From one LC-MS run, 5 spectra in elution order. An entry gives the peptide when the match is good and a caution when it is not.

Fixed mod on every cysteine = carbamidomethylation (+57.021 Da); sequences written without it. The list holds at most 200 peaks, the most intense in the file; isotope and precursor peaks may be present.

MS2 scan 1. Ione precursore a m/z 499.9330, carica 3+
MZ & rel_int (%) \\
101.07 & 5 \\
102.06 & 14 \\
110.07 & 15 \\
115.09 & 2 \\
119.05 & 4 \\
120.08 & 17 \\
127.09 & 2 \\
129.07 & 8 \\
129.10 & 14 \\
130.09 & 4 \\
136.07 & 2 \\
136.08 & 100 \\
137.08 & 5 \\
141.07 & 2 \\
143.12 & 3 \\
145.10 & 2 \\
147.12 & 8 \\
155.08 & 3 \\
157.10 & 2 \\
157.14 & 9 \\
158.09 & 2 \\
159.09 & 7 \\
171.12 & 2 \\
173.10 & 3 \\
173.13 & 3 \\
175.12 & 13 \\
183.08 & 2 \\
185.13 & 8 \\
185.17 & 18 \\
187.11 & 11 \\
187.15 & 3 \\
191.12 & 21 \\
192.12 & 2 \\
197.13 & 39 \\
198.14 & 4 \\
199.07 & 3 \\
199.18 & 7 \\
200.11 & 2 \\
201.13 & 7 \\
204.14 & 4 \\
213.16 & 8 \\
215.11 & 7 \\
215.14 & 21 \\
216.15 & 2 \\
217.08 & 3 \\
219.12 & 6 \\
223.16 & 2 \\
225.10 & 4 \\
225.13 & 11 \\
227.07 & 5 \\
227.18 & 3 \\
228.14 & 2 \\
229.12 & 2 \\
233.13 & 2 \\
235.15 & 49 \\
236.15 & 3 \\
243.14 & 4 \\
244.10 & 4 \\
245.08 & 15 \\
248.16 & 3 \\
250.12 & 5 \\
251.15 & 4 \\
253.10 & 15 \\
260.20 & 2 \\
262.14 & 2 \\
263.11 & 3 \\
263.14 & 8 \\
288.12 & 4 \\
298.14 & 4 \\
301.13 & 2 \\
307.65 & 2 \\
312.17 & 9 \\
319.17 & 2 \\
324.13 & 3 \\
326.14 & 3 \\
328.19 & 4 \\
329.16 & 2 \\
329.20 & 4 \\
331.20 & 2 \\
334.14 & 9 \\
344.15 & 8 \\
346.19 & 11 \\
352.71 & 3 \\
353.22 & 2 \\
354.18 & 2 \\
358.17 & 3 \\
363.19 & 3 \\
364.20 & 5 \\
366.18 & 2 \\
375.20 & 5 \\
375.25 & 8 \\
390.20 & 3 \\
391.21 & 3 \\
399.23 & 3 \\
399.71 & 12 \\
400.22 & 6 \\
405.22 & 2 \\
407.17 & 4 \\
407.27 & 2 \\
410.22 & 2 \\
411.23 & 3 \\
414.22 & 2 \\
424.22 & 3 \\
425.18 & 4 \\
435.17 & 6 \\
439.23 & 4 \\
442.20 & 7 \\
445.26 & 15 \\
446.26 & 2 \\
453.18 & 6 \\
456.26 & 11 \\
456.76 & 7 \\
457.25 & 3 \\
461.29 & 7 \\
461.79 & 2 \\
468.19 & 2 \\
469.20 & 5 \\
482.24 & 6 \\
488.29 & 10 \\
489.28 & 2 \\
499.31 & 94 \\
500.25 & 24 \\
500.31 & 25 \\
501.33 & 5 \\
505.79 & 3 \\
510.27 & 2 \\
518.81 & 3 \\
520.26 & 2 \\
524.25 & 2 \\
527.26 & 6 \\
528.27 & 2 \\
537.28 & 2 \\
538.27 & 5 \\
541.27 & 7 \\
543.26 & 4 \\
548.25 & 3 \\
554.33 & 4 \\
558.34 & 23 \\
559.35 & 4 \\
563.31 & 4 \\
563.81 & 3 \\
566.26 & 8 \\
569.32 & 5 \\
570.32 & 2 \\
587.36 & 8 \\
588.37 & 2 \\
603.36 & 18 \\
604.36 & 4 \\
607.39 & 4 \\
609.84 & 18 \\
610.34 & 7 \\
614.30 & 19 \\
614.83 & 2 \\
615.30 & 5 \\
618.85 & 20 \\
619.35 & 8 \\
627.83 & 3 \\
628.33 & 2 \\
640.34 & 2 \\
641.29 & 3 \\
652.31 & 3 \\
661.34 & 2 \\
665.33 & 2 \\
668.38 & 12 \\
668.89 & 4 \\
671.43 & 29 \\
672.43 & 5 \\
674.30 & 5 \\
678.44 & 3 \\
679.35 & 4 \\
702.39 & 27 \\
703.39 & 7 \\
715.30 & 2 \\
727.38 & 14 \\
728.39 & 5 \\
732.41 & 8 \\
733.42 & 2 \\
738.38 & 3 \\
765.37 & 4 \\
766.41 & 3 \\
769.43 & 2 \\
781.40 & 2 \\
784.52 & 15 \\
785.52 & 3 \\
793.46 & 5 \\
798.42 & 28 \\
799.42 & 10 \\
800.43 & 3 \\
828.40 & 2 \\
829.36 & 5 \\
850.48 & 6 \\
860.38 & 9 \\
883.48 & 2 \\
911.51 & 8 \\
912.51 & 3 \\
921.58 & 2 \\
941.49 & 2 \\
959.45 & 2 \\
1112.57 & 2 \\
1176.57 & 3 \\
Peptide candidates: {"ELEDVIALSHQDK at M+1": "very strong"}
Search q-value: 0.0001
Organism: Brochothrix thermosphacta
Peak labels: 101.07 immonium Q, 102.06 a1, 110.07 immonium H, 129.10 y1-H2O, 130.09 y1-NH3, 147.12 y1, 215.14 a2, 216.15 a2 iso1, 225.13 b2-H2O, 243.14 b2, 262.14 y2, 307.65 y5 2+, 364.20 y6 2+, 390.20 y3, 399.71 y7 2+, 400.22 y7 2+ iso1, 456.26 y8 2+, 456.76 y8 2+ iso1, 469.20 b4-H2O, 505.79 y9 2+, 527.26 y4, 528.27 y4 iso1, 563.31 y10 2+, 563.81 y10 2+ iso1, 614.30 y5, 615.30 y5 iso1, 627.83 y11 2+, 727.38 y6, 728.39 y6 iso1, 781.40 y7-NH3, 798.42 y7, 799.42 y7 iso1, 800.43 y7 iso2, 911.51 y8, 912.51 y8 iso1

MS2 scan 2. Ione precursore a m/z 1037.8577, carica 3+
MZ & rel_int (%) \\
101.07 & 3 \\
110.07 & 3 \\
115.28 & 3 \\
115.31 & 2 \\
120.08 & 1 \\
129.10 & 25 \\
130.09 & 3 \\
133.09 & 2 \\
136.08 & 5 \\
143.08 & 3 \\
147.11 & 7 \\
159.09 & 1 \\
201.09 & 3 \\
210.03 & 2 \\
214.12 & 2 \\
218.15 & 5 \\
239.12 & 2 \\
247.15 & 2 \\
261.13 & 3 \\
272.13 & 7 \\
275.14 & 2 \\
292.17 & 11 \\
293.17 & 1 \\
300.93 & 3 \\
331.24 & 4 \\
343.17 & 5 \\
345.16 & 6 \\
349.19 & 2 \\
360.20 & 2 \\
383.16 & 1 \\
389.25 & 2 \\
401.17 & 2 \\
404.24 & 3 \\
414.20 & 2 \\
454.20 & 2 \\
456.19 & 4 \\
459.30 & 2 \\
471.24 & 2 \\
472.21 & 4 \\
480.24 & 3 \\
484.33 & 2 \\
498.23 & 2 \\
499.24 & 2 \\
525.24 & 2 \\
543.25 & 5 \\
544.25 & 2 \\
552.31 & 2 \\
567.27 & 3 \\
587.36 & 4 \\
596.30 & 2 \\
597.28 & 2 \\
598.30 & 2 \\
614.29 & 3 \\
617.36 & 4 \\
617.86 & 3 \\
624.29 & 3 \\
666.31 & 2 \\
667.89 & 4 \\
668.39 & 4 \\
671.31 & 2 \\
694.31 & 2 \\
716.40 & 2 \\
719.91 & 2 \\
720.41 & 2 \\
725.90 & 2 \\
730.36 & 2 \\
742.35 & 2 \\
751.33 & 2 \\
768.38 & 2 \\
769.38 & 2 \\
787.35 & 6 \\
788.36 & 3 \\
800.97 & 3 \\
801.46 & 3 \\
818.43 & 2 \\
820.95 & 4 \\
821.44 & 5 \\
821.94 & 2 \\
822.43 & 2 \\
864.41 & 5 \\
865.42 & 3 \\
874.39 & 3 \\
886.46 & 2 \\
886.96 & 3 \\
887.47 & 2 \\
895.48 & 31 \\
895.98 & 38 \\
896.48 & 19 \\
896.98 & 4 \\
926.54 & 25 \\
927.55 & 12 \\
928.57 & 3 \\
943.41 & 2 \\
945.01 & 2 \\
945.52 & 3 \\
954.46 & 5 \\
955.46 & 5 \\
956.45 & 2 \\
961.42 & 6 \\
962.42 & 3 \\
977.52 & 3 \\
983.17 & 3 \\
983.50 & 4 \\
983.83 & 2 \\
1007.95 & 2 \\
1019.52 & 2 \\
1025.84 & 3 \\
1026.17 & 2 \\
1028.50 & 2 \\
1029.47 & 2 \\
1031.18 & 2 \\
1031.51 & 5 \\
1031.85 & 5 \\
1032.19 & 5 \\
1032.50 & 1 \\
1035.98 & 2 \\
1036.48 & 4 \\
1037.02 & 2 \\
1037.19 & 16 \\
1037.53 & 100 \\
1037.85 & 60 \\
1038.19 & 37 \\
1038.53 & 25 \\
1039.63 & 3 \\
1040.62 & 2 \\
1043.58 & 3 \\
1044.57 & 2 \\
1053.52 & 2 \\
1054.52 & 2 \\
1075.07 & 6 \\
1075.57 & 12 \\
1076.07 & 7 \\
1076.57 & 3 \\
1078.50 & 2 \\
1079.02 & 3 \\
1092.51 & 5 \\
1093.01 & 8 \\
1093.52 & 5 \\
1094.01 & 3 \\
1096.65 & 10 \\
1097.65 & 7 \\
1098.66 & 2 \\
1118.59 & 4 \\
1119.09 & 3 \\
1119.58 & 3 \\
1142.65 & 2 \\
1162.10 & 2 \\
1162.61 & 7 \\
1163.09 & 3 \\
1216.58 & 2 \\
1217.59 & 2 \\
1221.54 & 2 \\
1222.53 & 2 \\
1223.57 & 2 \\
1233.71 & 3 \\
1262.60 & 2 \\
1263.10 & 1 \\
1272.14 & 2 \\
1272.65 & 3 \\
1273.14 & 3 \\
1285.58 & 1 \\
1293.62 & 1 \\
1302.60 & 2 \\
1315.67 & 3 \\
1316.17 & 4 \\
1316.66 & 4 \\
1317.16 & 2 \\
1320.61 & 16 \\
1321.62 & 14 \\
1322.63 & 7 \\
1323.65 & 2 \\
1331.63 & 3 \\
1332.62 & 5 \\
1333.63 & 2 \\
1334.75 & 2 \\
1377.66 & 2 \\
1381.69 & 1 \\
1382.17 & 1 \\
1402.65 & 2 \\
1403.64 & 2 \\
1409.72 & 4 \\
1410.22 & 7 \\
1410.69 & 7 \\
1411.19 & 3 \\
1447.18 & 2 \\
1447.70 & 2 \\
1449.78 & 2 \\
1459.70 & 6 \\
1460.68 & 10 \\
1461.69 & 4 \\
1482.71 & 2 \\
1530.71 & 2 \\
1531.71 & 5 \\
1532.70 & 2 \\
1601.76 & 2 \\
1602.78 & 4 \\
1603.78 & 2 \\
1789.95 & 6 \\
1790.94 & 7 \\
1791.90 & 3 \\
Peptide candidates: {"YKGMSGYSSPYVPGWDTHGLPIEQQLAK at M+2": "very strong"}
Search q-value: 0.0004
Organism: Brochothrix thermosphacta
Peak labels: 101.07 immonium Q, 110.07 immonium H, 129.10 y1-H2O, 130.09 y1-NH3, 136.08 immonium Y, 147.11 y1, 159.09 immonium W, 218.15 y2, 239.12 int(TH), 261.13 int(PY), 272.13 int(SSP), 275.14 b2-NH3, 292.17 b2, 293.17 b2 iso1, 331.24 y3, 349.19 b3, 360.20 int(PYV), 456.19 int(PGWD), 459.30 y4, 472.21 b9-H2O 2+, 480.24 b4, 567.27 b5, 587.36 y5, 617.36 y11 2+, 617.86 y11 2+ iso1, 624.29 b6, 667.89 y12 2+, 668.39 y12 2+ iso1, 694.31 int(PGWDTH), 716.40 y6, 787.35 b7, 788.36 b7 iso1, 818.43 y14 2+, 874.39 b8, 886.46 y16-H2O 2+, 886.96 y16-NH3 2+, 895.48 y16 2+, 895.98 y16 2+ iso1, 896.48 y16 2+ iso2, 896.98 y16 2+ iso3, 926.54 y8, 927.55 y8 iso1, 943.41 b9-H2O, 945.01 y17 2+, 961.42 b9, 962.42 b9 iso1, 1031.18 precursor-H2O 3+, 1031.51 precursor-NH3 3+, 1031.85 precursor-NH3 3+ iso1, 1035.98 b19 2+, 1036.48 b19 2+ iso1, 1037.19 precursor 3+, 1037.53 precursor 3+ iso1, 1039.63 y9, 1075.07 y19 2+, 1075.57 y19 2+ iso1, 1076.07 y19 2+ iso2, 1076.57 y19 2+ iso3, 1092.51 b20 2+, 1093.01 b20 2+ iso1, 1093.52 b20 2+ iso2, 1094.01 b20 2+ iso3, 1096.65 y10, 1097.65 y10 iso1, 1098.66 y10 iso2, 1118.59 y20 2+, 1119.09 y20 2+ iso1, 1162.10 y21 2+, 1162.61 y21 2+ iso1, 1221.54 b11, 1233.71 y11, 1272.14 y23 2+, 1272.65 y23 2+ iso1, 1273.14 y23 2+ iso2, 1302.60 b12-H2O, 1315.67 y24 2+, 1316.17 y24 2+ iso1, 1316.66 y24 2+ iso2, 1317.16 y24 2+ iso3, 1320.61 b12, 1321.62 b12 iso1, 1322.63 b12 iso2, 1334.75 y12, 1409.72 y26 2+, 1410.22 y26 2+ iso1, 1449.78 y13, 1789.95 y16, 1790.94 y16 iso1

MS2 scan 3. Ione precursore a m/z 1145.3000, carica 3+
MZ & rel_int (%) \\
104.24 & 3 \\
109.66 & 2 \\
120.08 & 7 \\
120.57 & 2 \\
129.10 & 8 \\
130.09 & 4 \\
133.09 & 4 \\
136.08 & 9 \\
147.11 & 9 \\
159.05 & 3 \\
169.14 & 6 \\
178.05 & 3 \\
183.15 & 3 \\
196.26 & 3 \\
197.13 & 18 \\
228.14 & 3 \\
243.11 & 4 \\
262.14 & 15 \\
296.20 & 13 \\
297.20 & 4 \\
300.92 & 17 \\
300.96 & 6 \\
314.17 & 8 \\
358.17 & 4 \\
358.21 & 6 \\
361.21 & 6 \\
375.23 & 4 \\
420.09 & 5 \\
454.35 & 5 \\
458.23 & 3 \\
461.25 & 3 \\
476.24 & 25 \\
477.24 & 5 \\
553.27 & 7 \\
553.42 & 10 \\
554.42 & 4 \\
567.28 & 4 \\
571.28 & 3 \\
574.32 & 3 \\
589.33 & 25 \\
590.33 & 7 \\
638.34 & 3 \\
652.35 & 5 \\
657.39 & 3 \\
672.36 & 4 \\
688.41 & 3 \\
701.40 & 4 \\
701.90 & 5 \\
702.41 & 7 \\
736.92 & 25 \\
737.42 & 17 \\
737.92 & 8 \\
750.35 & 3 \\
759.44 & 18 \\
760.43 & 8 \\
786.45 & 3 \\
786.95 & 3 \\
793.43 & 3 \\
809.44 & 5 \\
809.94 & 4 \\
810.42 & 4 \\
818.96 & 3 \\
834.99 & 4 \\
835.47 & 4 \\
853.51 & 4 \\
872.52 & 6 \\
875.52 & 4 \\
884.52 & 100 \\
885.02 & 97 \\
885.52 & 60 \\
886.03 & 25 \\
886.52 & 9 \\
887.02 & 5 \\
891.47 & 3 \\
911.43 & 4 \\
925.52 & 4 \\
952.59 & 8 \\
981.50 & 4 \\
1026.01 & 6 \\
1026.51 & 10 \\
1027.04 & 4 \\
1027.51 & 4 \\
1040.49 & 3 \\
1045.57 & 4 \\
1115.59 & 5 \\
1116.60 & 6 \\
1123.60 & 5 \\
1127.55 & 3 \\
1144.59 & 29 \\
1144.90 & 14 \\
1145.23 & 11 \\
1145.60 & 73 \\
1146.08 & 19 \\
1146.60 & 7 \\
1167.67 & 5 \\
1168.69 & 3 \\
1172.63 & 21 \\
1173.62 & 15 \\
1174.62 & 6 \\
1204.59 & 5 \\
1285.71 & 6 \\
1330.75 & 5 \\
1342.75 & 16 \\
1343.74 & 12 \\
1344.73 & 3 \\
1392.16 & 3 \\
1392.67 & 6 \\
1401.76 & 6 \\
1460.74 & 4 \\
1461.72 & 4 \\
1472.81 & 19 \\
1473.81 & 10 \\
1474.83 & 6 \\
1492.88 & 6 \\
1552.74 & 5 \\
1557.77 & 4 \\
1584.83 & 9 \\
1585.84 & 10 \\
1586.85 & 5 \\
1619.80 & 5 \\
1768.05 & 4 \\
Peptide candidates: {"KVILVGDGAVGSAYAFSLVNQGIGNELGIIDVDK at M+2": "moderate", "KVILVGDGAVGSAYAFSLVN[Deamidated]QGIGNELGIIDVDK at M+1": "very weak"}
The 1 Da shift has two readings: isotope or deamidation.
Organism: Brochothrix thermosphacta
Peak labels (best match): 120.08 immonium F, 129.10 y1-H2O, 130.09 y1-NH3, 136.08 immonium Y, 147.11 y1, 262.14 y2, 361.21 y3, 454.35 b4, 458.23 y4-H2O, 476.24 y4, 477.24 y4 iso1, 553.42 b5, 554.42 b5 iso1, 589.33 y5, 590.33 y5 iso1, 701.40 b15 2+, 701.90 b15 2+ iso1, 702.41 y6, 759.44 y7, 809.44 b17-H2O 2+, 809.94 b17-H2O 2+ iso1, 853.51 b9, 872.52 y8, 952.59 b10, 1045.57 b21 2+, 1115.59 y10, 1116.60 y10 iso1, 1167.67 b13, 1172.63 y11, 1285.71 y12, 1330.75 b14, 1342.75 y13, 1401.76 b15, 1584.83 y15, 1585.84 b32 2+

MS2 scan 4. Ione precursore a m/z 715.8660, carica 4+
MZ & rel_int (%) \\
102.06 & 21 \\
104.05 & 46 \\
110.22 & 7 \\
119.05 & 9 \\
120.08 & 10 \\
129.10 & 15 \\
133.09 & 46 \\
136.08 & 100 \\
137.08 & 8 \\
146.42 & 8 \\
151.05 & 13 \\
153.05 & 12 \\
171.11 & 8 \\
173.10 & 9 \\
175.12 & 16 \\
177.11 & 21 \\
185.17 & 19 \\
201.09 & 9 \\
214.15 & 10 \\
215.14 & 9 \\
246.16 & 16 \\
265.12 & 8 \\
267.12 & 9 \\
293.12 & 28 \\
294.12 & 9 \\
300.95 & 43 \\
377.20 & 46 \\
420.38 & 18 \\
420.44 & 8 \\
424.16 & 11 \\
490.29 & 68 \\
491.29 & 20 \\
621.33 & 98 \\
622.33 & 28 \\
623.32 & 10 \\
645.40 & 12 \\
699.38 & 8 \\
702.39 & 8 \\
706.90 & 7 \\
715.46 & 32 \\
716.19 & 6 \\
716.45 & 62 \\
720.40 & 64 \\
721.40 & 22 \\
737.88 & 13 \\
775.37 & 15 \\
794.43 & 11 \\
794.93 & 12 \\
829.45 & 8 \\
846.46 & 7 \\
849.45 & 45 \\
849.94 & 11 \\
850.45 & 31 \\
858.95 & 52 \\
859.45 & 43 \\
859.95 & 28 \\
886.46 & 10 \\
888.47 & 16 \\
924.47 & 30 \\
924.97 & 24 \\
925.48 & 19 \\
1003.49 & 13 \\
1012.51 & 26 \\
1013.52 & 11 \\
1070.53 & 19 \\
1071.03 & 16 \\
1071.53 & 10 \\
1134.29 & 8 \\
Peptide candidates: {"ASLKDMELDKETLLEMYEVMLMAR at M+1": "very strong"}
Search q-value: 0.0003
Peak labels: 102.06 immonium E, 104.05 immonium M, 136.08 immonium Y, 137.08 immonium Y iso1, 175.12 y1, 215.14 int(TL), 246.16 y2, 265.12 int(YE-CO), 293.12 int(YE), 294.12 int(YE) iso1, 377.20 y3, 424.16 int(EMY), 490.29 y4, 491.29 y4 iso1, 621.33 y5, 622.33 y5 iso1, 720.40 y6, 721.40 y6 iso1, 737.88 b13 2+, 775.37 b7, 794.43 b14 2+, 794.93 b14 2+ iso1, 849.45 y7, 850.45 y7 iso1, 858.95 b15 2+, 859.45 b15 2+ iso1, 859.95 b15 2+ iso2, 888.47 b8, 924.47 b16 2+, 924.97 b16 2+ iso1, 925.48 b16 2+ iso2, 1003.49 b9, 1012.51 y8, 1070.53 b18 2+, 1071.03 b18 2+ iso1, 1071.53 b18 2+ iso2

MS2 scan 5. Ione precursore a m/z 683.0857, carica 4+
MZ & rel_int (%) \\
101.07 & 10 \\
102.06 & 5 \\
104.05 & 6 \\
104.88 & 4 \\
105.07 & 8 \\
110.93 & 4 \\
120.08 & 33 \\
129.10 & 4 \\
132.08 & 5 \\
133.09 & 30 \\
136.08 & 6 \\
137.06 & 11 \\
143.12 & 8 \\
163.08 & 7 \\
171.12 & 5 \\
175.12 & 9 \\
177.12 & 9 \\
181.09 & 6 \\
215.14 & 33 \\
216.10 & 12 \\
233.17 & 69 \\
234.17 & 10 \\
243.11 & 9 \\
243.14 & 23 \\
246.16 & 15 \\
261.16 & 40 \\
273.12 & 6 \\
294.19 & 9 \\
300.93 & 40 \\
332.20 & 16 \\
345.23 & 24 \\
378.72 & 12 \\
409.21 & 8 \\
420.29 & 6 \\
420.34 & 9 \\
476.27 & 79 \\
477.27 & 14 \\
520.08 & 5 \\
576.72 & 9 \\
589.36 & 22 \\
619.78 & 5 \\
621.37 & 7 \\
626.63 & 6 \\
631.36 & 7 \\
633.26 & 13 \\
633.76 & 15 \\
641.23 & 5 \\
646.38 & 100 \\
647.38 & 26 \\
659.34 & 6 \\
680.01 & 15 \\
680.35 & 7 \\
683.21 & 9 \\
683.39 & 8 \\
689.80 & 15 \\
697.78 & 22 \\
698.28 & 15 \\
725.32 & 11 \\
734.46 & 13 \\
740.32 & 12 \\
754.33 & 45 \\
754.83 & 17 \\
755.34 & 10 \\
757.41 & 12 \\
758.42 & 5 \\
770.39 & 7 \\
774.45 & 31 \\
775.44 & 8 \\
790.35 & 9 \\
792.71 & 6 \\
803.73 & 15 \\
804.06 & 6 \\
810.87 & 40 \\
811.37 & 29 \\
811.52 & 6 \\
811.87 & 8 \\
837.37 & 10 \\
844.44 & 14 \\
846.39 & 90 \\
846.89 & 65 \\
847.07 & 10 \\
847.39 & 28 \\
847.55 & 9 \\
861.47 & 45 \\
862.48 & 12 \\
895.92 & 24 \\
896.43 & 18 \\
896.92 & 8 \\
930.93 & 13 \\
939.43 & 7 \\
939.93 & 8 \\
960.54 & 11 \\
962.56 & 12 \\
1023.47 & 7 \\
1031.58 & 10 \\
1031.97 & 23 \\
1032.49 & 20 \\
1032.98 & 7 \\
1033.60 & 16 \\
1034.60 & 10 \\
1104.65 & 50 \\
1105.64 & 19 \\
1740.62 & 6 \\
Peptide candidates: {"SQTGSGKTAAFAIPM[Oxidation]CEIIEWEER at M+2": "very weak", "SQTGSGKTAAFAIPMCEIIEW[Oxidation]EER at M+2": "very weak"}
The peaks do not settle the modification site.
Peak labels (best match): 104.05 immonium M, 120.08 immonium F, 216.10 b2, 659.34 b14 2+, 754.33 y11 2+, 754.83 y11 2+ iso1, 755.34 y11 2+ iso2, 810.87 y12 2+, 811.37 y12 2+ iso1, 811.87 y12 2+ iso2, 837.37 y13-H2O 2+, 846.39 y13 2+, 846.89 y13 2+ iso1, 847.39 y13 2+ iso2, 1032.49 y17-H2O 2+

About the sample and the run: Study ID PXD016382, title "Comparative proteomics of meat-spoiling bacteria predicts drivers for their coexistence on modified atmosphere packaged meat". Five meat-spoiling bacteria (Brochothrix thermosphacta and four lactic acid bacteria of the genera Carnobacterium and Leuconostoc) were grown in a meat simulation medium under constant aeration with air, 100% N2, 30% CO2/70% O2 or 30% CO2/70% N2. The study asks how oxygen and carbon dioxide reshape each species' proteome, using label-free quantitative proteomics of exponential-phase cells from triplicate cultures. The sample was digested using trypsin. Precursors were fragmented using HCD; instrument: Q Exactive HF-X.